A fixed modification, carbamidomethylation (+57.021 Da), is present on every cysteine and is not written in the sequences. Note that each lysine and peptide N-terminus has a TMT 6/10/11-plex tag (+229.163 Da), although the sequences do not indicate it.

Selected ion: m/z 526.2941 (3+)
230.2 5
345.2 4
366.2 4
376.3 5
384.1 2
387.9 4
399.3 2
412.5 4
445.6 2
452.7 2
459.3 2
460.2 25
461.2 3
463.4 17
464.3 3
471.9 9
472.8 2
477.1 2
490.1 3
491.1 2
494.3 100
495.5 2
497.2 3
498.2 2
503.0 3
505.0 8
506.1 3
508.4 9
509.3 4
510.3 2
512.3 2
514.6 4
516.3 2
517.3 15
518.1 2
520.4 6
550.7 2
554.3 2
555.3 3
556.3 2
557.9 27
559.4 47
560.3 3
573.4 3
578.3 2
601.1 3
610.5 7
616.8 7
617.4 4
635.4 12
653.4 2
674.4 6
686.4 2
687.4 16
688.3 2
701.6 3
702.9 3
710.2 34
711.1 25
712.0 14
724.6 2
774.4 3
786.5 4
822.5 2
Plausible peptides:
  DDLNVRGDSK (0.99)
Mods: only the fixed ones
Precursor error: -1.1 ppm
Explained intensity: 35%
Bond coverage: 8 of 9
Protein match: AHNAK nucleoprotein 2 (Ahnak2, A0A7N9VR94)
Position in protein: 2851-2860
Ions assigned: 559.4 y8^2, 557.9 b8^2, 460.2 b2, 463.4 y2, 687.4 b4, 635.4 y4, 471.9 b6^2, 376.3 y1, 345.2 b1, 786.5 b5, 573.4 b3, 461.2 b2 isotope, 555.3 b3-H2O, 464.3 y2 isotope, 688.3 b4 isotope

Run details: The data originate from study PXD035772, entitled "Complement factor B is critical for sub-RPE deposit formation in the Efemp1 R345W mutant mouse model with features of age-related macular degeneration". The biological material was derived from Mus musculus. The study tests whether alternative complement pathway factor B (Cfb) is needed for sub-RPE deposit formation in Efemp1 R345W knock-in mice, a model with features of age-related macular degeneration. Eye proteomes from aged mice of different genotypes were compared by TMT11 multiplexed quantitative proteomics. All runs are fractions of one pooled labelled sample. Enzyme: trypsin. Spectra from Orbitrap Fusion Lumos, fragmentation method CID. Fragment masses are of low resolution, good to about 0.5 m/z.